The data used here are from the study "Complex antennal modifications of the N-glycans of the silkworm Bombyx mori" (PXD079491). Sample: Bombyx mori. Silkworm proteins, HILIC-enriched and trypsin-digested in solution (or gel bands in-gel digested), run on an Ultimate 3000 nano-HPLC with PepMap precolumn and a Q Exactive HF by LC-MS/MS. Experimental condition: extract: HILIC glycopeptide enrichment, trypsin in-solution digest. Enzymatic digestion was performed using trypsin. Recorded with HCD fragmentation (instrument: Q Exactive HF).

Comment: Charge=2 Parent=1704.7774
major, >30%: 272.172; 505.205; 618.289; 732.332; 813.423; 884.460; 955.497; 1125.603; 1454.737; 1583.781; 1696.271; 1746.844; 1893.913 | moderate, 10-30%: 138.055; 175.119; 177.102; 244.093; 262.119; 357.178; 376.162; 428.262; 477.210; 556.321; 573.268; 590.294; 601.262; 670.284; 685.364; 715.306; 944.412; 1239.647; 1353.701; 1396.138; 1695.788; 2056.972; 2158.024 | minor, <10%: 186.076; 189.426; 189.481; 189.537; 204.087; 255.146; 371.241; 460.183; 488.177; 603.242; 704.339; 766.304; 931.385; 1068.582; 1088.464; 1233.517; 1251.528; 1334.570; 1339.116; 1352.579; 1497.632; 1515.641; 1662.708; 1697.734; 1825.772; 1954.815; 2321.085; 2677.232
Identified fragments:
175.119  y1
272.172  y2
371.241  y3
428.262  y4
556.321  y5
685.364  y6
813.423  y7
884.460  y8
955.497  y9
1068.582  y10
1125.603  y11
1239.647  y12
1353.701  y13
1454.737  y14
1583.781  y15
1746.844  y16
1893.913  y17
2056.972  y18
2158.024  y19
2321.085  y20
2677.232  y24
1339.116  y24²⁺
1396.138  y25²⁺
262.119  b2
376.162  b3
505.205  b4
618.289  b5
732.332  b6
944.412  b8
1088.464  b10
1251.528  b11
1352.579  b12
1515.641  b13
1662.708  b14
1825.772  b15
1954.815  b16
255.146  y2-NH3
488.177  b4-NH3
601.262  b5-NH3
715.306  b6-NH3
1233.517  b11-H2O
1334.570  b12-H2O
1497.632  b13-H2O
177.102  a1
477.210  a4
590.294  a5
704.339  a6
1696.271  parent-NH3²⁺
244.093  NE internal
357.178  NEI internal
603.242  YFYE internal
Peptide: [Carbamidomethyl]-FGNEINPDGSYTYFYETNNGIAAQEQGVPR (prob. 65%)
Measured neutral mass: 3407.540 Da